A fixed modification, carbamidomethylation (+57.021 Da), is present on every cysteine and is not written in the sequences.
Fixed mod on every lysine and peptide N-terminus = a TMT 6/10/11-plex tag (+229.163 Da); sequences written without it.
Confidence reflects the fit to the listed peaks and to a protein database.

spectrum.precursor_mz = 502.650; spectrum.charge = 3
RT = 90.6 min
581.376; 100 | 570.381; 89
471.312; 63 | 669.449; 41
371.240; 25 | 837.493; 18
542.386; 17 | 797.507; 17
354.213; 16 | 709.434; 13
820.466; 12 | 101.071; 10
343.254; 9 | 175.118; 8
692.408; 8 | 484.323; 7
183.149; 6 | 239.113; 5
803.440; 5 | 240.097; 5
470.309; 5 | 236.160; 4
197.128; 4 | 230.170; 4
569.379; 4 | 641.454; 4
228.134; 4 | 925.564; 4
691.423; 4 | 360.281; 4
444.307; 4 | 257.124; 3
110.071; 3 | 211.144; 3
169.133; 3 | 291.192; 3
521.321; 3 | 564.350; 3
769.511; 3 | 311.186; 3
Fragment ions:
ion	m/z
y1	175.118
y3	371.240
y4	484.323
y5	581.376
y5++	291.192
y6	709.434
y7	837.493
b1	343.254
b2	471.312
b3	570.381
b4	669.449
b5	797.507
b6	925.564
y3-NH3	354.213
y5-NH3	564.350
y6-NH3	692.408
y7-NH3	820.466
a3	542.386
a4	641.454
a5	769.511
internal PV-CO	169.133
internal PL-CO	183.149
internal PV	197.128
internal PL	211.144
internal QV	228.134
internal QQ	257.124
imm. Q	101.071
intact tag	230.170
Interpretation: LQVVQQPLPVR
P(correct): 99%
Modifications: only the fixed ones
Chemical formula: C66[13C]4H121N18[15N]O17
Share of listed intensity explained: 91%
Protein's organism: Felis catus
Residues whose order the peaks leave open: P9-V10

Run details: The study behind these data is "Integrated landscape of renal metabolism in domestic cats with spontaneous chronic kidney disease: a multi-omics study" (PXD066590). Species of origin: Felis catus. Sample conditions: material: kidney medulla. The protease here was trypsin. Run on Orbitrap Fusion Lumos.